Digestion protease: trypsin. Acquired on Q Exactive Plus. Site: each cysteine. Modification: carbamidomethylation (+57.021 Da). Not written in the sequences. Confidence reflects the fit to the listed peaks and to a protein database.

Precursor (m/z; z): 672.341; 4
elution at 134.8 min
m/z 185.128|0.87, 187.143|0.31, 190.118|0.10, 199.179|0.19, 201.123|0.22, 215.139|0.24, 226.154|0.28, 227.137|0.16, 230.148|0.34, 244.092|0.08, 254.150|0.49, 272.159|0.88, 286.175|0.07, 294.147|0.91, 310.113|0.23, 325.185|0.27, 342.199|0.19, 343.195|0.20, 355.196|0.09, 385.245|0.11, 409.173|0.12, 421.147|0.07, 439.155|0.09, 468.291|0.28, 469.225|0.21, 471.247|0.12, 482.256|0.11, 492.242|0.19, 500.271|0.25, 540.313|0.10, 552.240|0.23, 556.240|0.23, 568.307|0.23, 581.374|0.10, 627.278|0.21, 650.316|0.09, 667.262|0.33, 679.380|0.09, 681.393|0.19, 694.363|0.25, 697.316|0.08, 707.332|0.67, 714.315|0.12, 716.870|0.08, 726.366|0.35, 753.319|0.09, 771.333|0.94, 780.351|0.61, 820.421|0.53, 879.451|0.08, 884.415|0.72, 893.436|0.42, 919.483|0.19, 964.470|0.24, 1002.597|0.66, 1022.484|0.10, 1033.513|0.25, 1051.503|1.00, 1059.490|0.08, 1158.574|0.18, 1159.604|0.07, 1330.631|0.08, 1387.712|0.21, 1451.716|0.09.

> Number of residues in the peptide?
A total of 25 residues.

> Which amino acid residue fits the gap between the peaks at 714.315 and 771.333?
Taking the difference yields 57.018, in agreement with glycine (G), residue mass 57.021.

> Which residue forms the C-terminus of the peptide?
Lysine (K).

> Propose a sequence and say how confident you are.
ALSAILDIEHGDPKENVLGSAFDM[Oxidation]K [0.99]

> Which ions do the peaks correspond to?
{"294.147": "y2", "409.173": "y3", "556.240": "y4", "627.278": "y5", "714.315": "y6", "771.333": "y7", "884.415": "y8", "492.242": "y9++", "1451.716": "y13", "726.366": "y13++", "1059.490": "y19++", "185.128": "b2", "272.159": "b3", "343.195": "b4", "230.148": "y2-CH4SO", "650.316": "y6-CH4SO", "707.332": "y7-CH4SO", "753.319": "y7-H2O", "820.421": "y8-CH4SO", "919.483": "y9-CH4SO", "1387.712": "y13-CH4SO", "694.363": "y13-CH4SO++", "254.150": "b3-H2O", "325.185": "b4-H2O", "310.113": "HGD internal", "342.199": "ILD internal", "355.196": "PKE internal", "385.245": "LSAI internal", "439.155": "EHGD internal", "471.247": "LDIE internal", "568.307": "PKENV internal", "681.393": "PKENVL internal"}

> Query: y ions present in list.
y2, y3, y4, y5, y6, y7, y8, y9, y13 and y19.

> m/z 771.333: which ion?
That's y7 at m/z 771.333, in other words the last 7 residues (GSAFDMK), charge 1+.

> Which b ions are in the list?
b2, b3 and b4.